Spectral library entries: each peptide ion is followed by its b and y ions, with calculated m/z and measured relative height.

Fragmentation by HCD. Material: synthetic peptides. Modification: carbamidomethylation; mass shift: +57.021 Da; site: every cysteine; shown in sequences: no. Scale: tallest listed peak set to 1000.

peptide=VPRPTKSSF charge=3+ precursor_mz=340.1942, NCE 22
mz=411.727 | relInt=20 | ion=y7^2
mz=460.253 | relInt=1000 | ion=y8^2
mz=666.346 | relInt=10 | ion=y6

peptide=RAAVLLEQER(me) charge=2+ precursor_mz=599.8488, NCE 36
mz=189.135 | relInt=1000 | ion=y1
mz=228.146 | relInt=60 | ion=b2
mz=299.183 | relInt=60 | ion=b3
mz=312.713 | relInt=70 | ion=b6^2
mz=318.177 | relInt=30 | ion=y2
mz=377.235 | relInt=40 | ion=b7^2
mz=398.251 | relInt=140 | ion=b4
mz=446.236 | relInt=370 | ion=y3
mz=511.335 | relInt=430 | ion=b5
mz=575.278 | relInt=130 | ion=y4
mz=624.419 | relInt=450 | ion=b6
mz=688.362 | relInt=270 | ion=y5
mz=753.462 | relInt=720 | ion=b7
mz=801.446 | relInt=350 | ion=y6
mz=881.520 | relInt=290 | ion=b8
mz=900.515 | relInt=210 | ion=y7
mz=971.552 | relInt=410 | ion=y8
mz=1010.563 | relInt=540 | ion=b9
mz=1042.589 | relInt=510 | ion=y9

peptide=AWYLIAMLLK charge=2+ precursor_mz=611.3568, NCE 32
mz=147.113 | relInt=580 | ion=y1
mz=258.124 | relInt=1000 | ion=b2
mz=260.197 | relInt=140 | ion=y2
mz=373.281 | relInt=120 | ion=y3
mz=421.187 | relInt=260 | ion=b3
mz=504.321 | relInt=140 | ion=y4
mz=534.271 | relInt=60 | ion=b4
mz=575.359 | relInt=280 | ion=y5
mz=647.355 | relInt=10 | ion=b5
mz=688.443 | relInt=430 | ion=y6
mz=801.527 | relInt=380 | ion=y7
mz=964.590 | relInt=670 | ion=y8

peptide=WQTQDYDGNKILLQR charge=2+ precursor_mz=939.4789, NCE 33
mz=175.119 | relInt=320 | ion=y1
mz=303.178 | relInt=290 | ion=y2
mz=315.145 | relInt=600 | ion=b2
mz=416.193 | relInt=170 | ion=b3
mz=416.262 | relInt=440 | ion=y3
mz=471.298 | relInt=30 | ion=y8^2
mz=528.812 | relInt=40 | ion=y9^2
mz=529.346 | relInt=650 | ion=y4
mz=544.251 | relInt=30 | ion=b4
mz=610.343 | relInt=120 | ion=y10^2
mz=642.430 | relInt=370 | ion=y5
mz=659.278 | relInt=70 | ion=b5
mz=667.857 | relInt=100 | ion=y11^2
mz=731.886 | relInt=90 | ion=y12^2
mz=770.525 | relInt=190 | ion=y6
mz=782.410 | relInt=610 | ion=y13^2
mz=822.342 | relInt=30 | ion=b6
mz=846.439 | relInt=90 | ion=y14^2
mz=884.568 | relInt=80 | ion=y7
mz=937.369 | relInt=50 | ion=b7
mz=941.589 | relInt=1000 | ion=y8
mz=1056.616 | relInt=520 | ion=y9
mz=1219.679 | relInt=600 | ion=y10
mz=1236.528 | relInt=40 | ion=b10
mz=1334.706 | relInt=570 | ion=y11
mz=1349.612 | relInt=30 | ion=b11
mz=1462.765 | relInt=280 | ion=y12
mz=1563.812 | relInt=830 | ion=y13
mz=1691.871 | relInt=20 | ion=y14
mz=1703.839 | relInt=40 | ion=b14

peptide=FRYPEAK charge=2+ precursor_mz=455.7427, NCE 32
mz=147.113 | relInt=370 | ion=y1
mz=218.150 | relInt=540 | ion=y2
mz=282.650 | relInt=10 | ion=b4^2
mz=304.177 | relInt=140 | ion=b2
mz=347.171 | relInt=40 | ion=b5^2
mz=444.245 | relInt=50 | ion=y4
mz=467.240 | relInt=190 | ion=b3
mz=564.293 | relInt=20 | ion=b4
mz=607.309 | relInt=60 | ion=y5
mz=693.336 | relInt=1000 | ion=b5
mz=763.410 | relInt=10 | ion=y6
mz=764.373 | relInt=290 | ion=b6

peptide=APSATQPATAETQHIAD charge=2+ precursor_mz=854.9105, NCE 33
mz=169.097 | relInt=280 | ion=b2
mz=256.129 | relInt=420 | ion=b3
mz=327.166 | relInt=280 | ion=b4
mz=428.214 | relInt=200 | ion=b5
mz=455.225 | relInt=180 | ion=y4
mz=556.273 | relInt=410 | ion=b6
mz=583.283 | relInt=100 | ion=y5
mz=684.331 | relInt=150 | ion=y6
mz=696.331 | relInt=250 | ion=b14^2
mz=985.458 | relInt=90 | ion=y9
mz=1153.548 | relInt=1000 | ion=y11
mz=1254.596 | relInt=120 | ion=b13

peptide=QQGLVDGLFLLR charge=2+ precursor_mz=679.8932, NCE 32
mz=175.119 | relInt=220 | ion=y1
mz=257.124 | relInt=170 | ion=b2
mz=288.203 | relInt=110 | ion=y2
mz=314.146 | relInt=80 | ion=b3
mz=401.287 | relInt=120 | ion=y3
mz=427.230 | relInt=40 | ion=b4
mz=526.298 | relInt=10 | ion=b5
mz=548.355 | relInt=220 | ion=y4
mz=661.440 | relInt=60 | ion=y5
mz=718.461 | relInt=840 | ion=y6
mz=833.488 | relInt=1000 | ion=y7
mz=932.556 | relInt=700 | ion=y8
mz=1045.641 | relInt=90 | ion=y9
mz=1102.662 | relInt=590 | ion=y10
mz=1230.720 | relInt=20 | ion=y11

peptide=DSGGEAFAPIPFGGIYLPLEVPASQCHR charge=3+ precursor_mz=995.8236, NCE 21
mz=175.119 | relInt=13 | ion=y1
mz=317.109 | relInt=26 | ion=b4
mz=428.198 | relInt=38 | ion=y7^2
mz=446.152 | relInt=90 | ion=b5
mz=477.732 | relInt=13 | ion=y8^2
mz=517.189 | relInt=179 | ion=b6
mz=647.322 | relInt=115 | ion=y11^2
mz=664.257 | relInt=231 | ion=b7
mz=703.864 | relInt=26 | ion=y12^2
mz=735.294 | relInt=461 | ion=b8
mz=785.396 | relInt=26 | ion=y13^2
mz=855.389 | relInt=103 | ion=y7
mz=898.959 | relInt=38 | ion=y16^2
mz=945.431 | relInt=103 | ion=b10
mz=954.457 | relInt=26 | ion=y8
mz=1021.020 | relInt=385 | ion=y18^2
mz=1077.562 | relInt=13 | ion=y19^2
mz=1126.088 | relInt=1000 | ion=y20^2
mz=1161.607 | relInt=397 | ion=y21^2
mz=1235.141 | relInt=205 | ion=y22^2
mz=1270.660 | relInt=90 | ion=y23^2
mz=1293.637 | relInt=64 | ion=y11
mz=1692.827 | relInt=13 | ion=b17

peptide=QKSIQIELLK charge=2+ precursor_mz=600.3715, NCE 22
mz=147.113 | relInt=260 | ion=y1
mz=257.161 | relInt=120 | ion=b2
mz=260.197 | relInt=130 | ion=y2
mz=344.193 | relInt=60 | ion=b3
mz=373.281 | relInt=150 | ion=y3
mz=414.235 | relInt=20 | ion=b7^2
mz=457.277 | relInt=40 | ion=b4
mz=470.777 | relInt=30 | ion=b8^2
mz=502.324 | relInt=170 | ion=y4
mz=527.319 | relInt=40 | ion=b9^2
mz=536.342 | relInt=200 | ion=y9^2
mz=615.408 | relInt=230 | ion=y5
mz=698.420 | relInt=30 | ion=b6
mz=743.466 | relInt=330 | ion=y6
mz=827.462 | relInt=40 | ion=b7
mz=856.550 | relInt=150 | ion=y7
mz=940.546 | relInt=40 | ion=b8
mz=943.582 | relInt=1000 | ion=y8
mz=1053.630 | relInt=80 | ion=b9
mz=1071.677 | relInt=20 | ion=y9

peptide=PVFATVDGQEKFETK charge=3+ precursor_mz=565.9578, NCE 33
mz=147.113 | relInt=350 | ion=y1
mz=197.128 | relInt=1000 | ion=b2
mz=248.160 | relInt=660 | ion=y2
mz=344.197 | relInt=220 | ion=b3
mz=377.203 | relInt=110 | ion=y3
mz=415.234 | relInt=130 | ion=b4
mz=483.748 | relInt=280 | ion=y8^2
mz=516.282 | relInt=100 | ion=b5
mz=524.271 | relInt=310 | ion=y4
mz=541.262 | relInt=250 | ion=y9^2
mz=590.796 | relInt=220 | ion=y10^2
mz=641.320 | relInt=420 | ion=y11^2
mz=652.366 | relInt=260 | ion=y5
mz=676.838 | relInt=390 | ion=y12^2
mz=730.377 | relInt=20 | ion=b7
mz=750.372 | relInt=550 | ion=y13^2
mz=781.409 | relInt=260 | ion=y6
mz=799.907 | relInt=100 | ion=y14^2
mz=909.468 | relInt=60 | ion=y7
mz=915.457 | relInt=20 | ion=b9
mz=966.489 | relInt=490 | ion=y8
mz=1081.516 | relInt=790 | ion=y9
mz=1180.584 | relInt=210 | ion=y10
mz=1281.632 | relInt=240 | ion=y11
mz=1352.669 | relInt=90 | ion=y12

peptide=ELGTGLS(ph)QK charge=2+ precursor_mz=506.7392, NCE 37
mz=147.113 | relInt=1000 | ion=y1
mz=243.134 | relInt=280 | ion=b2
mz=275.171 | relInt=270 | ion=y2
mz=442.170 | relInt=70 | ion=y3
mz=612.275 | relInt=170 | ion=y5